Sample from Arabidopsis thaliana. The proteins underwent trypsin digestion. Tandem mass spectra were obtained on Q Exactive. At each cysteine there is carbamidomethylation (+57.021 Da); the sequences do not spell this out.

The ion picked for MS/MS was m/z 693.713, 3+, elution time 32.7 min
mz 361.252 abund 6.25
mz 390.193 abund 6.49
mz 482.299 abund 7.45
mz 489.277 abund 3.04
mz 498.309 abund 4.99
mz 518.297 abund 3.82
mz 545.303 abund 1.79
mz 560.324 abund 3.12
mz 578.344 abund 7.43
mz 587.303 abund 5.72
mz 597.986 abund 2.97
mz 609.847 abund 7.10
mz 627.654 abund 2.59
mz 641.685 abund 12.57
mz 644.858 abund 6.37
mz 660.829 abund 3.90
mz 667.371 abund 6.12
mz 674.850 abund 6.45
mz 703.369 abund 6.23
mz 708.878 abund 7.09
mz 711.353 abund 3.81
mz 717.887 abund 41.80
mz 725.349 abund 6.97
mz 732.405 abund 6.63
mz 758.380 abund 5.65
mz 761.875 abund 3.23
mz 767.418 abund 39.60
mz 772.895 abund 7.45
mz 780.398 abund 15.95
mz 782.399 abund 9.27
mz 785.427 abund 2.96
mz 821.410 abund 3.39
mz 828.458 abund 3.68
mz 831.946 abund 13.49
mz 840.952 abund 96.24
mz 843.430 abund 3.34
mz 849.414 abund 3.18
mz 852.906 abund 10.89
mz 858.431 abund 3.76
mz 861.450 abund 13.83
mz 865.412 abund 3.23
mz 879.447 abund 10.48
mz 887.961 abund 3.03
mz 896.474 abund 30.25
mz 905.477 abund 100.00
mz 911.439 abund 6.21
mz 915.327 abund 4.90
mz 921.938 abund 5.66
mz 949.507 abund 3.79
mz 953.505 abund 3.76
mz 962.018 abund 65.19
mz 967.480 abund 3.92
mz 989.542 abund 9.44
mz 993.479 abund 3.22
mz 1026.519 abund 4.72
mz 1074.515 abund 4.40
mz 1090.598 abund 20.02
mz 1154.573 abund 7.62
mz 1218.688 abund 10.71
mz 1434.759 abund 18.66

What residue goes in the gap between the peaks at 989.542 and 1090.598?
Spacing 101.056 -> threonine (T), residue mass 101.048.

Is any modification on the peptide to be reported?
Negative.

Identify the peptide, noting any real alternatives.
GVIEFVTDKTKESFHITK, firm, 99%

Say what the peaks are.
y3: 361.252
internal-VIEF: 489.277
y4: 498.309
b11++: 609.847
y16+++: 641.685
y11++: 667.371
b13-H2O++: 708.878
b13++: 717.887
y6: 732.405
y13++: 767.418
b14-H2O++: 782.399
y14-H2O++: 831.946
y14++: 840.952
b8-H2O: 843.430
b8: 861.450
y15-H2O++: 896.474
y15++: 905.477
y16-NH3++: 953.505
y16++: 962.018
b9: 989.542
b10: 1090.598
b11: 1218.688
b13: 1434.759